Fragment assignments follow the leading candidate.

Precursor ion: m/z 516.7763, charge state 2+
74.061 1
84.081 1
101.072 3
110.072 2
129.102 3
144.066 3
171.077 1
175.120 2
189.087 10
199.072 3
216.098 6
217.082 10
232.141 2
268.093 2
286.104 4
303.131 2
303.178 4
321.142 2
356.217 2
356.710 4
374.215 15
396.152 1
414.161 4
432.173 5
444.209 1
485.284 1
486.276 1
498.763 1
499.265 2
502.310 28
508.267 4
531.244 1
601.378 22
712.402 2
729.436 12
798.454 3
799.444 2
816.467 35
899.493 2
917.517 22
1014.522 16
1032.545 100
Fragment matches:
- 175.120: y1 +R
- 232.141: y2 +G
- 303.178: y3 +A
- 374.215: y4 +A
- 502.310: y5 +K
- 601.378: y6 +V
- 729.436: y7 +Q
- 816.467: y8 +S
- 917.517: y9 +T
- 217.082: b2 +DT
- 432.173: b4 +SQ
- 531.244: b5 +V
- 485.284: y5-NH3
- 356.710: y7-NH3^2
- 798.454: y8-H2O
- 799.444: y8-NH3
- 199.072: b2-H2O
- 286.104: b3-H2O
- 414.161: b4-H2O
- 189.087: a2
- 508.267: precursor-NH3^2
- 1032.545: precursor
- 216.098: int. SQ
- 74.061: Imm-T
- 84.081: Imm-K-NH3
- 101.072: Imm-Q
Possible peptides: {"DTSQVKAAGR": "high"}
Formula: C41H73N15O16
Calculated mass: 1031.5360 Da
Mass error: +2.0 ppm
Intensity explained: 88%
Bonds covered: 9 of 9
Order not fixed by the main ion series: none

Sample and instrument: Source species: Homo sapiens. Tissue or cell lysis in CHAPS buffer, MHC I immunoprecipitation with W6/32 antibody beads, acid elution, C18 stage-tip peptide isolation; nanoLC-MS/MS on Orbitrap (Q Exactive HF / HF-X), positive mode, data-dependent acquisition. Conditions of this sample: extract: MHC class I immunoprecipitated peptides. Protease: none.